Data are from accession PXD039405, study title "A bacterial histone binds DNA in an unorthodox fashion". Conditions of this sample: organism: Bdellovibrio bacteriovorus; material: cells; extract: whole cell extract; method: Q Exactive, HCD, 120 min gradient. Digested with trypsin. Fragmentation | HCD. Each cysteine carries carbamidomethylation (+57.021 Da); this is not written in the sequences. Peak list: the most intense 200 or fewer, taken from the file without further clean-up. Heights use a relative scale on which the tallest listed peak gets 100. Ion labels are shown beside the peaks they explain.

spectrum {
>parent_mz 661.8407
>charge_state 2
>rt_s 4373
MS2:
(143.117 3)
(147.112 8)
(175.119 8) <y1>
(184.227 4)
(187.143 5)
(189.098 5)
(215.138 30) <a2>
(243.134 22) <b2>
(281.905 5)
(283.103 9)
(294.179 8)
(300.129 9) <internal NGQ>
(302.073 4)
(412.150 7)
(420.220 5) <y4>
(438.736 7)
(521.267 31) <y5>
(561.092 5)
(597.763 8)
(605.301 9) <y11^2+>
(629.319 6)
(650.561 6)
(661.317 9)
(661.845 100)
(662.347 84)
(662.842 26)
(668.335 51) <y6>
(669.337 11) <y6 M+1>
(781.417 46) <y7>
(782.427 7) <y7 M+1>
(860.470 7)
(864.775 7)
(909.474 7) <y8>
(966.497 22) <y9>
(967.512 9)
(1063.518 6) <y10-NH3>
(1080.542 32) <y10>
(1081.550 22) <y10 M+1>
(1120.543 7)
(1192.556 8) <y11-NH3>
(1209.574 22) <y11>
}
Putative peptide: IENGQLFTSGTR
Match confidence: high
PTMs: none; Precursor error: +3.2 ppm; Share of listed intensity explained: 51%; Cleavages seen: 9 of 11; Species: Bdellovibrio bacteriovorus; Order not fixed by the main ion series: S9-T11